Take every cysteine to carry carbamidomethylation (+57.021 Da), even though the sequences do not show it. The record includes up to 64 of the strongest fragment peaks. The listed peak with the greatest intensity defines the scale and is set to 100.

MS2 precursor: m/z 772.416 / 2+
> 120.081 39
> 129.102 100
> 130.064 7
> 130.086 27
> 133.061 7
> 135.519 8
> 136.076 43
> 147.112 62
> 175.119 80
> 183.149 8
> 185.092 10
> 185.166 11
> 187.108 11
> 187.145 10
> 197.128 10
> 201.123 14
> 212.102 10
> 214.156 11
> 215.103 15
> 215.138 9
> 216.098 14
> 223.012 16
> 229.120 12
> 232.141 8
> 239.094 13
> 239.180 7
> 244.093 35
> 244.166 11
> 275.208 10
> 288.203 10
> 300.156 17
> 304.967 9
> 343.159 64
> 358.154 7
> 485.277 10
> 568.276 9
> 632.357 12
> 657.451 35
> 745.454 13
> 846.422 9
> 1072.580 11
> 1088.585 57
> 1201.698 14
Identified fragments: 147.112 y1 +K | 275.208 y2 +K | 632.357 y5 +EDL | 745.454 y6 +L | 1088.585 y9 +SQQ | 1201.698 y10 +L | 215.103 b2 +VD | 343.159 b3 +Q | 129.102 y1-H2O | 130.086 y1-NH3 | 187.108 a2
Top candidate: VDQLSQQLEDLKK - confident
PTMs: none | Elemental formula: C66H114N18O24 | Calculated monoisotopic mass: 1542.8253 Da | Share of listed intensity explained: 43% | Source protein: Apoptosis-stimulating of p53 protein 1 (Ppp1r13b, Q62415) | Organism: Mus musculus | Residues whose order the peaks leave open: V1-D2, S5-Q7, E9-L11

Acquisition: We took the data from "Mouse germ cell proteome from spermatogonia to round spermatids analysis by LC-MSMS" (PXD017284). This sample is of Mus musculus origin. Sample conditions: material: male germ cells; fraction: fraction 2. Proteolysis was carried out with trypsin. Fragmentation: HCD; instrument: Q Exactive HF.